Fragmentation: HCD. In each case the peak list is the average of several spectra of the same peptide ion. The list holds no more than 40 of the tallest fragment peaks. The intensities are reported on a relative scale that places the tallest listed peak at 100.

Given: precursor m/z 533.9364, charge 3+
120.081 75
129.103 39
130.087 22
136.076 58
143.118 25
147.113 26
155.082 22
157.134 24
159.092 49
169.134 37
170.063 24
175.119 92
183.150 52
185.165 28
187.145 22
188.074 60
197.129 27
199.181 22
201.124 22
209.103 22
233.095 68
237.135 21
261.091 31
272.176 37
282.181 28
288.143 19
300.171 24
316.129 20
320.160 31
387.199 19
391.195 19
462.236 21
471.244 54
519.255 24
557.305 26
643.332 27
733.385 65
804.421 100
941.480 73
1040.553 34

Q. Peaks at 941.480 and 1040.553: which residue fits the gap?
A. Here the gap is 99.073, a match for valine (V) with its residue mass of 99.068.

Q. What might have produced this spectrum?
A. {"MEWLVHATLQSER": 0.99}

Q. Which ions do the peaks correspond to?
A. [(159.09, "imm W"), (175.12, "y1"), (209.10, "int(HA)"), (233.10, "a2"), (237.14, "int(VH)"), (261.09, "b2"), (272.18, "int(WL-CO)"), (300.17, "int(WL)"), (316.13, "int(EW)"), (391.20, "y3"), (462.24, "y8-H2O 2+"), (471.24, "y8 2+"), (519.26, "y4"), (733.39, "y6"), (804.42, "y7"), (941.48, "y8"), (1040.55, "y9")]

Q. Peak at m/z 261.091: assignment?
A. For m/z 261.091, the assignment is b2: the first 2 residues (ME), charge 1+.

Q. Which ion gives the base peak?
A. That peak, m/z 804.421, is y7: the last 7 residues (ATLQSER), charge 1+.

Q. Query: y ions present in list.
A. y1, y3, y4, y6, y7, y8 and y9.

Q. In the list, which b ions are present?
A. b2.